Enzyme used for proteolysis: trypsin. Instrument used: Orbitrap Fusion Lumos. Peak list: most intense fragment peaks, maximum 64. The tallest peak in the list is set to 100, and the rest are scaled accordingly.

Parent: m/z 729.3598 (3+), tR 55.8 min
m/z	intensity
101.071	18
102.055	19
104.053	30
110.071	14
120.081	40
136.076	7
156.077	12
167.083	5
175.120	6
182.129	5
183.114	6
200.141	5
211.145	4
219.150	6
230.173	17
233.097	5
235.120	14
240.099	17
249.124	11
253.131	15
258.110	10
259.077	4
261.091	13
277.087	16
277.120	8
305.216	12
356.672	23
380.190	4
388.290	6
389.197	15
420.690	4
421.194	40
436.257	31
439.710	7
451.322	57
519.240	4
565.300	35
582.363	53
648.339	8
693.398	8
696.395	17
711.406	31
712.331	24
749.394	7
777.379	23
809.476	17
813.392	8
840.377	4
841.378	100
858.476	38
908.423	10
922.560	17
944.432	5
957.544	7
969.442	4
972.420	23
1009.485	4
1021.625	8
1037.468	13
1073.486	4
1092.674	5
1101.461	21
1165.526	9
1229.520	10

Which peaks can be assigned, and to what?
y1+ 451.322
y2+ 582.363
y3+ 711.406
y4+ 858.476
y5+ 957.544
b1+ 436.257
b2+ 565.300
b3+ 712.331
b4+ 841.378
b5+ 972.420
b6+ 1101.461
b7+ 1229.520
y3-H2O+ 693.398
b3-CH4SO+ 648.339
b4-CH4SO+ 777.379
b5-CH4SO+ 908.423
b6-CH4SO+ 1037.468
b7-CH4SO+ 1165.526
internal-EM-CO 233.097
internal-EQ-H2O 240.099
internal-FE-CO 249.124
internal-EQ 258.110
internal-EM(ox)-H2O 259.077
internal-EM 261.091
internal-EM(ox) 277.087
internal-FE 277.120
immonium Q 101.071
immonium E 102.055
immonium M 104.053
immonium F 120.081
tag ion 305.216

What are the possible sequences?
(tmtpro)-MEM(ox)EMEQVFEMK(tmtpro)
Confidence: almost certain

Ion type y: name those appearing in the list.
y1, y2, y3, y4 and y5.